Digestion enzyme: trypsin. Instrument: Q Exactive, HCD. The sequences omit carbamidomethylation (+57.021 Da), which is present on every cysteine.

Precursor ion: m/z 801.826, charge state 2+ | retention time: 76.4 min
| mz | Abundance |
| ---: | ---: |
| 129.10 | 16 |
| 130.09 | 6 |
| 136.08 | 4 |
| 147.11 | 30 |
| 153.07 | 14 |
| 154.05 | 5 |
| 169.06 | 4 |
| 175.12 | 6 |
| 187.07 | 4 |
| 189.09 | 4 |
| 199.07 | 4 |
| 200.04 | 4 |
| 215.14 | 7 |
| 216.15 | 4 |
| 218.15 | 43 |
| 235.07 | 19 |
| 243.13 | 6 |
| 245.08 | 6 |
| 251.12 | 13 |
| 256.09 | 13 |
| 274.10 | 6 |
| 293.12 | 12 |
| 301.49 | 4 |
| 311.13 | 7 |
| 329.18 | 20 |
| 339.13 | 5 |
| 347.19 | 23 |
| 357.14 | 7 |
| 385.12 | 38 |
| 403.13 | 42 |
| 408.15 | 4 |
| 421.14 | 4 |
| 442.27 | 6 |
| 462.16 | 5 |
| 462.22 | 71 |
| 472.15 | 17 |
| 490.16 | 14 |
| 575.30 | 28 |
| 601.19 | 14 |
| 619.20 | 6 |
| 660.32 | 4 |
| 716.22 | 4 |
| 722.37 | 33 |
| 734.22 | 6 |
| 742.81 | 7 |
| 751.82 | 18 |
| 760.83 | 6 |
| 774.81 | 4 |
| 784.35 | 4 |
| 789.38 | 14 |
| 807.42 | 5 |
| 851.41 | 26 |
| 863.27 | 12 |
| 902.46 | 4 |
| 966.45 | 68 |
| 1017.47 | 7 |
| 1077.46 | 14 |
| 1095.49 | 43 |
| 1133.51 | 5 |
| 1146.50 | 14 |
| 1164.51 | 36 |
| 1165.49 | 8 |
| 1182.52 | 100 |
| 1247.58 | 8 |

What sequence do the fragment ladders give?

The uncharged mass of the precursor at m/z 801.826 (2+) is 1601.637 Da.

Series: y; read from: C-terminus; start: water plus a proton (19.018):
y1 147.11: +128.09 = K
y2 218.15: +71.04 = A
y3 347.19: +129.04 = E
y4 462.22: +115.03 = D
y5 575.30: +113.08 = L/I
y6 722.37: +147.07 = F
y7 851.41: +129.04 = E
y8 966.45: +115.04 = D
y9 1095.49: +129.04 = E
y10 1182.52: +87.03 = S
Final y -> MH+: 420.12 = an unread stretch

Beginning at a proton (1.007), read the b ions from the N-terminus:
b 187.07: +186.06 = maybe W, or A + D, or E + G; order not shown
b 274.10: +87.03 = S
b 421.14: +147.04 = M(+15.99)

Combined: <gap 186.06>SM[Oxidation]SEDEFLDEAK. These steps give only the mass of each gap. L stands for leucine or isoleucine, which have the same mass.

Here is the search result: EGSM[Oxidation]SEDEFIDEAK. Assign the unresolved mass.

EG accounts for the 186.06 gap (calc. 186.064).
Whole peptide: calculated 1601.640 Da, measured 1601.637.

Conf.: 99%
Fragment ions:
129.10  y1-H2O
130.09  y1-NH3
147.11  y1
169.06  b2-H2O
187.07  b2
218.15  y2
235.07  internal-SM[Oxidation]
245.08  internal-ED
256.09  b3-H2O
274.10  b3
329.18  y3-H2O
347.19  y3
403.13  b4-H2O
421.14  b4
462.22  y4
490.16  b5-H2O
575.30  y5
619.20  b6-H2O
722.37  y6
734.22  b7-H2O
851.41  y7
863.27  b8-H2O
966.45  y8
1095.49  y9
1164.51  y10-H2O
1165.49  y10-NH3
1182.52  y10